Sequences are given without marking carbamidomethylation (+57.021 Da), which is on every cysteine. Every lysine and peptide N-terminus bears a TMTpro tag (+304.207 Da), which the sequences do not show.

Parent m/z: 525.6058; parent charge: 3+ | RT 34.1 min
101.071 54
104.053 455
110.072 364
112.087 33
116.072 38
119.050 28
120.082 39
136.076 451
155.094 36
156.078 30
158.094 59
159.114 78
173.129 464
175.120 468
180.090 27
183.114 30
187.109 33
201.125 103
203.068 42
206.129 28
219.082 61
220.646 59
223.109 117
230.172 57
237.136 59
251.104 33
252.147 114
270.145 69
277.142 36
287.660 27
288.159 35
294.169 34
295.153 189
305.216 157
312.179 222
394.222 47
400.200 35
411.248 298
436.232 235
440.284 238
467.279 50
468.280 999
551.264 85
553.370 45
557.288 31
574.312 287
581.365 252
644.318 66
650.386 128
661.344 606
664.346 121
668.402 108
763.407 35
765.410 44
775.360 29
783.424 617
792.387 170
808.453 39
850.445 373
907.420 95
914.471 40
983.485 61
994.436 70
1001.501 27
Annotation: 175.12 (y1); 312.18 (y2); 411.25 (y3); 206.13 (y3 2+); 574.31 (y4); 287.66 (y4 2+); 661.34 (y5); 792.39 (y6); 907.42 (y7); 994.44 (y8); 468.28 (b1); 581.37 (b2); 668.40 (b3); 783.42 (b4); 914.47 (b5); 1001.50 (b6); 158.09 (y1-NH3); 294.17 (y2-H2O); 295.15 (y2-NH3); 394.22 (y3-NH3); 557.29 (y4-NH3); 644.32 (y5-NH3); 775.36 (y6-NH3); 650.39 (b3-H2O); 765.41 (b4-H2O); 983.49 (b6-H2O); 440.28 (a1); 553.37 (a2); 173.13 (internal LS-CO); 183.11 (internal LS-H2O); 201.13 (internal LS); 203.07 (internal SD); 219.08 (internal MS); 223.11 (internal SY-CO); 237.14 (internal VH); 251.10 (internal SY); 400.20 (internal YVH); 104.05 (Imm-M); 110.07 (Imm-H); 112.09 (Imm-R-NH3); 136.08 (Imm-Y); 305.22 (cleaved tag)
Interpretation: YLSDMSYVHR - secure
Theoretical neutral mass: 1573.7884 Da
Intensity explained: 82%
Bond coverage: 9 of 9
Organism: Mus musculus

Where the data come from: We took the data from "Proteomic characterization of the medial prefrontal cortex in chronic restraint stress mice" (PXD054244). Biological source: Mus musculus. The sample: material: medial prefrontal cortex. Peptides were generated by digestion with trypsin. The mass spectrometer used for acquisition was Orbitrap Fusion Lumos.